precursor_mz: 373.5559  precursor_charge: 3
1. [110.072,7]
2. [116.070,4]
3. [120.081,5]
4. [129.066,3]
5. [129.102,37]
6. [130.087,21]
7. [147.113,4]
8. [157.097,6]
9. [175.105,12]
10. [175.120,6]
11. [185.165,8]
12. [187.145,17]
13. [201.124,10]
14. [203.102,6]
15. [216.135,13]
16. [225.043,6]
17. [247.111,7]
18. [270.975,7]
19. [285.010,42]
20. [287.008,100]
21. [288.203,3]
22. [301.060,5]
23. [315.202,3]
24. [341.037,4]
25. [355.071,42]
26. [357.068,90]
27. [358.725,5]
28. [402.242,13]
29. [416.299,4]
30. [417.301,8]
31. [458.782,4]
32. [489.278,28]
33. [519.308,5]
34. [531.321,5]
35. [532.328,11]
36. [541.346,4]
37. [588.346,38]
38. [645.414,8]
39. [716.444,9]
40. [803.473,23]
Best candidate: TTISKVSQVR
Probability: 0.99
Formula: C47H87N15O16 | Precursor error: +0.3 ppm | Intensity explained: 24% | Cleavages seen: 7 of 9 | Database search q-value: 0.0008 | Protein: WD repeat-containing protein 3 (WDR3, Q9UNX4) | Organism: Homo sapiens | Order not fixed by the main ion series: Q8-V9
Peak assignments:
1. [110.072,7] <unassigned>
2. [116.070,4] <unassigned>
3. [120.081,5] <unassigned>
4. [129.066,3] <unassigned>
5. [129.102,37] <unassigned>
6. [130.087,21] <unassigned>
7. [147.113,4] <unassigned>
8. [157.097,6] <unassigned>
9. [175.105,12] <a2>
10. [175.120,6] <y1>
11. [185.165,8] <unassigned>
12. [187.145,17] <unassigned>
13. [201.124,10] <unassigned>
14. [203.102,6] <b2>
15. [216.135,13] <unassigned>
16. [225.043,6] <unassigned>
17. [247.111,7] <unassigned>
18. [270.975,7] <unassigned>
19. [285.010,42] <unassigned>
20. [287.008,100] <unassigned>
21. [288.203,3] <unassigned>
22. [301.060,5] <unassigned>
23. [315.202,3] <int SKV>
24. [341.037,4] <unassigned>
25. [355.071,42] <unassigned>
26. [357.068,90] <unassigned>
27. [358.725,5] <y6++>
28. [402.242,13] <y3>
29. [416.299,4] <unassigned>
30. [417.301,8] <unassigned>
31. [458.782,4] <y8++>
32. [489.278,28] <y4>
33. [519.308,5] <unassigned>
34. [531.321,5] <b5>
35. [532.328,11] <unassigned>
36. [541.346,4] <unassigned>
37. [588.346,38] <y5>
38. [645.414,8] <unassigned>
39. [716.444,9] <y6>
40. [803.473,23] <y7>

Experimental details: Organism of origin: Homo sapiens. Conditions of this sample: clinical group: acute myeloid leukemia; extract: HLA-bound peptides (immunoprecipitation). Prep note: protease digestion skipped. The fragments were produced by HCD.